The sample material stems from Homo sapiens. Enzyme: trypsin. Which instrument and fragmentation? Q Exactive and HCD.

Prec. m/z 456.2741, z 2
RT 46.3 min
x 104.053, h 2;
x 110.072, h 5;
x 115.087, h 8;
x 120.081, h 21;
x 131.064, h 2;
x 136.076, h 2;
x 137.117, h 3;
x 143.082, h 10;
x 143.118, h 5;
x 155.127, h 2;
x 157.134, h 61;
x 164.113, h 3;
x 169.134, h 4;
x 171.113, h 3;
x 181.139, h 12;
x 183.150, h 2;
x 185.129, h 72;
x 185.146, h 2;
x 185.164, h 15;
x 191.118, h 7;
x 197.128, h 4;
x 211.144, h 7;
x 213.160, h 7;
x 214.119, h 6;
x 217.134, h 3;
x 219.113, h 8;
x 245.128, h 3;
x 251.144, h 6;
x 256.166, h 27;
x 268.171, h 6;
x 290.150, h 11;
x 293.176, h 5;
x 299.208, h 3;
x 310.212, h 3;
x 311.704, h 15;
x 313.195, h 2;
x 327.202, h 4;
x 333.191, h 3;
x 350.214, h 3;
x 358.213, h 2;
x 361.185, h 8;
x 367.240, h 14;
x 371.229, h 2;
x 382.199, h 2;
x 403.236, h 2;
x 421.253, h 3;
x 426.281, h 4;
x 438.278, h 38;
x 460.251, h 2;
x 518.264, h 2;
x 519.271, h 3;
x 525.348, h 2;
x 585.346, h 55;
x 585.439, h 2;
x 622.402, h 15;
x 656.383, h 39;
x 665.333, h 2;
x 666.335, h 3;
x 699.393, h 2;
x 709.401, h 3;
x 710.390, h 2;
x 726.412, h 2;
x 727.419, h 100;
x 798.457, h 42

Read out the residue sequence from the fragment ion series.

The precursor is at m/z 456.2741, its charge is 2+, and its neutral mass is 910.534 Da.

y series, C-terminal end first, starting from the mass of water plus a proton (19.018):
y1 181.139: +162.121 = R(+6.02)
y2 268.171: +87.032 = S
y3 367.240: +99.069 = V
y4 438.278: +71.038 = A
y5 585.346: +147.068 = F
y6 656.383: +71.037 = A
y7 727.419: +71.036 = A
y8 798.457: +71.038 = A
Gap from the last y ion to MH+: 113.08 = L/I

b ions: N-terminus first, starting mass one proton (1.007):
b2 185.129: +184.122 = a gap consistent with A + L/I
b3 256.166: +71.037 = A
b4 327.202: +71.036 = A

LAAAFAVSR[+6.0201], calculated mass 910.533 Da, is the peptide that was matched. These steps cannot tell L from I.

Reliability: 99%
Fragment assignments: 181.139 [y1+], 268.171 [y2+], 367.240 [y3+], 438.278 [y4+], 585.346 [y5+], 293.176 [y5++], 656.383 [y6+], 727.419 [y7+], 798.457 [y8+], 185.129 [b2+], 256.166 [b3+], 327.202 [b4+], 164.113 [y1-NH3+], 251.144 [y2-NH3+], 350.214 [y3-NH3+], 421.253 [y4-NH3+], 710.390 [y7-NH3+], 157.134 [a2+], 299.208 [a4+], 115.087 [AA-CO internal], 143.082 [AA internal], 143.118 [AV-CO internal], 171.113 [AV internal], 191.118 [AF-CO internal], 214.119 [AAA internal], 219.113 [AF internal], 290.150 [AAF internal], 361.185 [AAAF internal], 120.081 [imm F]